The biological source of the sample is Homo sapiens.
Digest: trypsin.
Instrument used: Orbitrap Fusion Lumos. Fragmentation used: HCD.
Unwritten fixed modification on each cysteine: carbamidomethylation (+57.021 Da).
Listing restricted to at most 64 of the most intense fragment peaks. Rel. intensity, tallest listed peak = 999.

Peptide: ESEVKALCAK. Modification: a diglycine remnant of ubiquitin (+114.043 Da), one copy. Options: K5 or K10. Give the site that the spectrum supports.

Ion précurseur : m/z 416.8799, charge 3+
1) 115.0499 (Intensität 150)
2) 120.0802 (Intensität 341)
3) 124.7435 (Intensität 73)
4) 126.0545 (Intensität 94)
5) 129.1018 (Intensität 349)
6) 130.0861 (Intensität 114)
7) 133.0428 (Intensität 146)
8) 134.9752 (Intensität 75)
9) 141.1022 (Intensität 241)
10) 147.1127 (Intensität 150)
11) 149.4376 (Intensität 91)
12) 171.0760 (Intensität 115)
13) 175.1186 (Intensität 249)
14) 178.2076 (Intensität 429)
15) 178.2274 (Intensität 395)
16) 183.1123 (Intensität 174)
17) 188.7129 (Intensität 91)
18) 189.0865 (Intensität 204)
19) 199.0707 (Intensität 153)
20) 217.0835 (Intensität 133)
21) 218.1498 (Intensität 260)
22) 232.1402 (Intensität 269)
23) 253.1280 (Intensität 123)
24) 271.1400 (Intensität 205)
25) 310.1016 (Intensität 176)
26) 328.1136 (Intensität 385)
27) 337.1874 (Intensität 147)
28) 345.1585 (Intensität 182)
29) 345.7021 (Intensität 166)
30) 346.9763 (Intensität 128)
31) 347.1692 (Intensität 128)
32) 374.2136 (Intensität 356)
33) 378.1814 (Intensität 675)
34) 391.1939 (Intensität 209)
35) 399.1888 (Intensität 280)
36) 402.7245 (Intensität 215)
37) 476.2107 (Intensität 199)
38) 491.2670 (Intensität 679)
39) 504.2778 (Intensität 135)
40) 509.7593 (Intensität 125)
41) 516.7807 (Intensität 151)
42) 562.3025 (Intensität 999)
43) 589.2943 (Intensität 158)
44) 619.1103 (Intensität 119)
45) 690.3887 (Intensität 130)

Modification site K5, peptide ESEVK[+114.0429]ALCAK. When tested against y3+ at 378.1814, y4+ at 491.2670 and y5+ at 562.3025, the placement at K5 holds and the placement at K10 does not.

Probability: 99%
Assigned peaks:
147.11,y1+
218.15,y2+
378.18,y3+
491.27,y4+
562.30,y5+
402.72,y6++
516.78,y8++
217.08,b2+
129.10,y1-H2O+
130.09,y1-NH3+
199.07,b2-H2O+
328.11,b3-H2O+
189.09,a2+
345.16,ALC internal
133.04,Imm-C(cam)